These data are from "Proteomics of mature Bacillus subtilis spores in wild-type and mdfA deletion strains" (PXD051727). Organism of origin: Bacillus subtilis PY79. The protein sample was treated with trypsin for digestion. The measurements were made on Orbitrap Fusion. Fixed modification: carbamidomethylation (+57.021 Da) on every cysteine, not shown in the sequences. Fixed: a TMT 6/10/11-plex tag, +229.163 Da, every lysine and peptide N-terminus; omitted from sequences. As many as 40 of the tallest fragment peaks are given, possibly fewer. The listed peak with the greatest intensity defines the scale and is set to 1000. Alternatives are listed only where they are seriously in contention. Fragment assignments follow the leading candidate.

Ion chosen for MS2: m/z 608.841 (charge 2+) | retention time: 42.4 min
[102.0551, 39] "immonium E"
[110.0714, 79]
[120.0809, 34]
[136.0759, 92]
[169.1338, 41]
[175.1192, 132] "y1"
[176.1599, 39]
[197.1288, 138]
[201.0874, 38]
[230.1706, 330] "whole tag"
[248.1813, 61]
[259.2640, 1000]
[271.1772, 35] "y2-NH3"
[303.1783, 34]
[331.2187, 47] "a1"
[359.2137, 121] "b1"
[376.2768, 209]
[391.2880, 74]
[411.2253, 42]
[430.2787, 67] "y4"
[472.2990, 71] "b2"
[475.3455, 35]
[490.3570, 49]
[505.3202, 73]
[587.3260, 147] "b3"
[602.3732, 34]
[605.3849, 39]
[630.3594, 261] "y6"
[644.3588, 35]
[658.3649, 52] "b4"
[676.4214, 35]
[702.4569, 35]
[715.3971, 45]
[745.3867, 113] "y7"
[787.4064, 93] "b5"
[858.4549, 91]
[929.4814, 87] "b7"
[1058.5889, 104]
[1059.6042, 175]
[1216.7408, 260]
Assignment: EIN(+0.98)AEAALR (confidence 99%)
Elemental formula: C49[13C]4H90N13[15N]O18; Cleavages seen: 7 of 8; From protein: Trehalose-6-phosphate hydrolase (treA, P39795); Protein positions: 446-454; Species: Bacillus subtilis; Precursor neutral mass: 1215.667 Da; Residues whose order the peaks leave open: none